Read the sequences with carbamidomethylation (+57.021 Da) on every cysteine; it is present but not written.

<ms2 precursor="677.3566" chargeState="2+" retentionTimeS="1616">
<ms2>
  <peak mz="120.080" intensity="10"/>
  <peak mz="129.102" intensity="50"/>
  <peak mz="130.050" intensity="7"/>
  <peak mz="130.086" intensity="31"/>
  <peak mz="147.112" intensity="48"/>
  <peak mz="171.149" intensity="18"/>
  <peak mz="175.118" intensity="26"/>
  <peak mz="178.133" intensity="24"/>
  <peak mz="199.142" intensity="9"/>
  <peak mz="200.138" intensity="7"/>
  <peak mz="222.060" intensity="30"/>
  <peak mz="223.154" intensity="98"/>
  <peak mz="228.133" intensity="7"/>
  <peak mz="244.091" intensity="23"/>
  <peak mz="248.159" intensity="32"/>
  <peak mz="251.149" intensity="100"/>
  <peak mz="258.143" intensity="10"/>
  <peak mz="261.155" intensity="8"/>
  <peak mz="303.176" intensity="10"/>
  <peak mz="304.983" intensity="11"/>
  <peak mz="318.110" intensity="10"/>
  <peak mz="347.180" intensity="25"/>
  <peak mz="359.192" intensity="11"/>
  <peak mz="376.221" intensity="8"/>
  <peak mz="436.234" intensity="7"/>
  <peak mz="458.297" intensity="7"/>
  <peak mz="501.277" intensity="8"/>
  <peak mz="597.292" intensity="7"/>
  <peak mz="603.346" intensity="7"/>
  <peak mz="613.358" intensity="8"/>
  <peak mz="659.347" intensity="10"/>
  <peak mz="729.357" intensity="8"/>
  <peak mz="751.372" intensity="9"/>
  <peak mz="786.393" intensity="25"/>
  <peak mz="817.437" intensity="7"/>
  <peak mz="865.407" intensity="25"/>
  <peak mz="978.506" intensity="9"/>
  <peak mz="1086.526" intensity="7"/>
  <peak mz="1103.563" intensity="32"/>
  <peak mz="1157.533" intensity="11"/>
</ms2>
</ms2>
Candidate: HLNATVN[Deamidated]NLQTK
Certainty: 0.98
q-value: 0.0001; Precursor neutral mass: 1352.699 Da
Identified fragments: y1-H2O (129.10); y1-NH3 (130.09); y1 (147.11); LN-CO internal (200.14); a2 (223.15); LN internal (228.13); y2 (248.16); b2 (251.15); b3-H2O (347.18); y3-NH3 (359.19); y3 (376.22); b4 (436.23); y5 (603.35); b7 (751.37); y7 (817.44); b8 (865.41); b9 (978.51); y10-NH3 (1086.53); y10 (1103.56)

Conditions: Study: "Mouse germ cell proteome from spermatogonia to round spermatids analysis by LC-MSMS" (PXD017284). The sample was sourced from Mus musculus. Conditions of this sample: material: male germ cells; fraction: fraction 2. The enzyme used for digestion was trypsin. Measured on Q Exactive HF (HCD).